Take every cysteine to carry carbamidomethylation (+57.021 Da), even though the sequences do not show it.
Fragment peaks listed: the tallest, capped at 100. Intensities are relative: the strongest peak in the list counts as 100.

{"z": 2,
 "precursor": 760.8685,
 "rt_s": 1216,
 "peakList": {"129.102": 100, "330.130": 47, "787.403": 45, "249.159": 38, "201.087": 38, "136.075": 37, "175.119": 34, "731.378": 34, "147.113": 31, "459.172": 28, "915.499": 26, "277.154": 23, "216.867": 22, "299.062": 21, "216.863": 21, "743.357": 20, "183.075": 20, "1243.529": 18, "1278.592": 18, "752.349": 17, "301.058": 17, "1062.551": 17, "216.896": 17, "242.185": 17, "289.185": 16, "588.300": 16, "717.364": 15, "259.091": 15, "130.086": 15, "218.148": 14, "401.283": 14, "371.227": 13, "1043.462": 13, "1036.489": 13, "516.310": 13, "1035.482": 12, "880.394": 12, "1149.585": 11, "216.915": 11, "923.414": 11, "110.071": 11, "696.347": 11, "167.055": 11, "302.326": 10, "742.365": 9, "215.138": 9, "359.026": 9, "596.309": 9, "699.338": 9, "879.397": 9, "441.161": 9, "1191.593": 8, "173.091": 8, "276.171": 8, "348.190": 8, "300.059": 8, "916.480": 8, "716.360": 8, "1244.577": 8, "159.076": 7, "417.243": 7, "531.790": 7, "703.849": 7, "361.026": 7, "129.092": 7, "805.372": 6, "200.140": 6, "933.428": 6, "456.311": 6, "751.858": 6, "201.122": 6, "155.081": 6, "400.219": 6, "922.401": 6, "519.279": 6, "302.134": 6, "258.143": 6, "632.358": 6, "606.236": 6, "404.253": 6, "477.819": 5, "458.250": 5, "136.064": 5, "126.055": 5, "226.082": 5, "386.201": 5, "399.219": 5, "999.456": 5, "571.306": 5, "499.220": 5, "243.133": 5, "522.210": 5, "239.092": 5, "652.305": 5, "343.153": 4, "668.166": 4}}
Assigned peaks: 147.113 y1, 218.148 y2, 289.185 y3, 417.243 y4, 588.300 y6, 716.360 y7, 787.403 y8, 915.499 y9, 458.250 y9++, 1062.551 y10, 531.790 y10++, 1191.593 y11, 596.309 y11++, 696.347 y13++, 201.087 b2, 330.130 b3, 459.172 b4, 606.236 b5, 805.372 b7, 933.428 b8, 652.305 b12++, 129.102 y1-H2O, 130.086 y1-NH3, 200.140 y2-H2O, 201.122 y2-NH3, 400.219 y4-NH3, 699.338 y7-NH3, 183.075 b2-H2O, 441.161 b4-H2O, 173.091 a2, 302.134 a3, 751.858 precursor-H2O++, 752.349 precursor-NH3++
Candidate: [Acetyl]-SAEEFKAQGNQAAK
Confidence: 99%
Modified residues: acetylation on the N-terminus
Formula: C64H101N19O24
Share of listed intensity explained: 43%
Bonds covered: 12 of 13
Stretches of unproven order: G9-N10

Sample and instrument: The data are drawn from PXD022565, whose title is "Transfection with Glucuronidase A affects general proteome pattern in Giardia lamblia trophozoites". This one is from Giardia duodenalis assemblage B. Sample conditions: strain: WBC6; material: trophozoites; genotype: wild type (untransfected); medium: modified TYI-S-33. Protease used: trypsin. Fragment spectra were generated by HCD and measured on Q Exactive HF.